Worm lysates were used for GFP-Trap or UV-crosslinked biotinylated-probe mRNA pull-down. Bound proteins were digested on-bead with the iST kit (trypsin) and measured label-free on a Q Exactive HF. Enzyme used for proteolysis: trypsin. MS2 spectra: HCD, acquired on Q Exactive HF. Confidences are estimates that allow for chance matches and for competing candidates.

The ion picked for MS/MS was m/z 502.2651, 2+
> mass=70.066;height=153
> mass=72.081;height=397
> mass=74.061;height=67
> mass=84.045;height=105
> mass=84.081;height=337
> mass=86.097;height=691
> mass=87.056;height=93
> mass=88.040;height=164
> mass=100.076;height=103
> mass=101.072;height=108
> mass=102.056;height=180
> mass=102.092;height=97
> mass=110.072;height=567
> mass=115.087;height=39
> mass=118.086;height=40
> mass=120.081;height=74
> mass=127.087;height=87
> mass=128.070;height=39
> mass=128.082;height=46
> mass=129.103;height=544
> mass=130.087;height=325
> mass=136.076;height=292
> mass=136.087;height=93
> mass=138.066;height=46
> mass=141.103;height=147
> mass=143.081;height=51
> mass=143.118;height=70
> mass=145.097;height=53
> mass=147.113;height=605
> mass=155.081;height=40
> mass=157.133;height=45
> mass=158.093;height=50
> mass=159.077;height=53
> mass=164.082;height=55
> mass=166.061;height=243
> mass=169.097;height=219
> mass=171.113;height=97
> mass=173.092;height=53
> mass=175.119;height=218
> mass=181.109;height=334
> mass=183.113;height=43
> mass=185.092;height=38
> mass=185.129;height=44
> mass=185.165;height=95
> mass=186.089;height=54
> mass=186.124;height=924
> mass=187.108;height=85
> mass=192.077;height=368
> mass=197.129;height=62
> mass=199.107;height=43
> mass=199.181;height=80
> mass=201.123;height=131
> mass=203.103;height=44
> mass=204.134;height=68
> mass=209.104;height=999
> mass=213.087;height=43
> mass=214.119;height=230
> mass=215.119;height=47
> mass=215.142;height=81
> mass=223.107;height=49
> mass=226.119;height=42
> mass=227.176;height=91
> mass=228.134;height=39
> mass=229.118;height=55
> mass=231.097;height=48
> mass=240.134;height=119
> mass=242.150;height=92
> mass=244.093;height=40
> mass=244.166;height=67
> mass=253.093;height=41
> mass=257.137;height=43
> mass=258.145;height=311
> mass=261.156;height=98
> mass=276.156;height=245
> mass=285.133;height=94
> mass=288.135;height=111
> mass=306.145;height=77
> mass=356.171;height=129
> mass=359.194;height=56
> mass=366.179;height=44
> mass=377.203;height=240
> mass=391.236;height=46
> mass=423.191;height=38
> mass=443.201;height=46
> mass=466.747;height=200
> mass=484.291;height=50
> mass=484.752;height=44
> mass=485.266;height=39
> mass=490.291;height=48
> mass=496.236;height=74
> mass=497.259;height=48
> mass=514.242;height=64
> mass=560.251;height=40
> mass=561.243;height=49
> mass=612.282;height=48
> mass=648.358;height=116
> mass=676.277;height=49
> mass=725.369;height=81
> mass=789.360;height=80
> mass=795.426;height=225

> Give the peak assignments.
147.113 y1, 276.156 y2, 377.203 y3, 490.291 y4, 648.358 y6, 795.426 y7, 466.747 y8(2+), 209.104 b2, 356.171 b3, 443.201 b4, 514.242 b5, 129.103 y1-18, 130.087 y1-17, 258.145 y2-18, 359.194 y3-18, 496.236 b5-18, 181.109 a2, 288.135 FSA-18 internal, 306.145 FSA internal, 74.061 immonium T, 84.045 immonium E-18, 84.081 immonium K-17, 86.097 immonium L/I, 102.056 immonium E, 110.072 immonium H, 120.081 immonium F

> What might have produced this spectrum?
AHFSAITEK - 99%

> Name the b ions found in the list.
b2, b3, b4 and b5.

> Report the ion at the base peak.
At m/z 209.104: b2, corresponding to the first 2 residues (AH), charge 1+.

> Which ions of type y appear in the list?
y1, y2, y3, y4, y6, y7 and y8.

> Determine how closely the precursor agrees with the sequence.
The calculated m/z equals 502.2640; accordingly, the error equals +2.2 ppm.